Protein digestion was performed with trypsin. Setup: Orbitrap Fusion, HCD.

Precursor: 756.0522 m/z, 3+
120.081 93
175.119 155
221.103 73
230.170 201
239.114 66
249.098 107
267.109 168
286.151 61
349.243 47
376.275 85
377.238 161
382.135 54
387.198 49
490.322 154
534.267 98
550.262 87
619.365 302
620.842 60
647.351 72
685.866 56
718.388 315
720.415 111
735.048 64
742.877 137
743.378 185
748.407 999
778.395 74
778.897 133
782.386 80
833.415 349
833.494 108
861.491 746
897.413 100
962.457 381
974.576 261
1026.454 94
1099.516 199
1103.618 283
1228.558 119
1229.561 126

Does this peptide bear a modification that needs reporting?
Yes. To be listed: a TMT 6/10/11-plex tag on the N-terminus and oxidation on M14.

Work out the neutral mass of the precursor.
2265.135 Da, calculated as (m/z − 1.00728) × 3.

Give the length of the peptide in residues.
The peptide has 16 residues.

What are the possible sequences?
1. [TMT6plex]-FIEELIEHEDALFM[Oxidation]ER [fairly high]

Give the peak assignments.
  175.119 y1
  782.386 y6
  897.413 y7
  1026.454 y8
  377.238 b1
  490.322 b2
  619.365 b3
  748.407 b4
  861.491 b5
  974.576 b6
  1103.618 b7
  620.842 b8(2+)
  742.877 b10(2+)
  778.395 b11(2+)
  286.151 y2-18
  387.198 y3-64
  534.267 y4-64
  647.351 y5-64
  718.388 y6-64
  833.415 y7-64
  962.457 y8-64
  1099.516 y9-64
  1228.558 y10-64
  349.243 a1
  720.415 a4
  833.494 a5
  239.114 internal-EH-28
  249.098 internal-EH-18
  267.109 internal-EH
  382.135 internal-HED
  120.081 imm(F)
  230.170 cleaved tag
  743.378 b10(2+) isotope
  778.897 b11(2+) isotope
  1229.561 y10-64 isotope

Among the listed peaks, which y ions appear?
y1, y6, y7 and y8.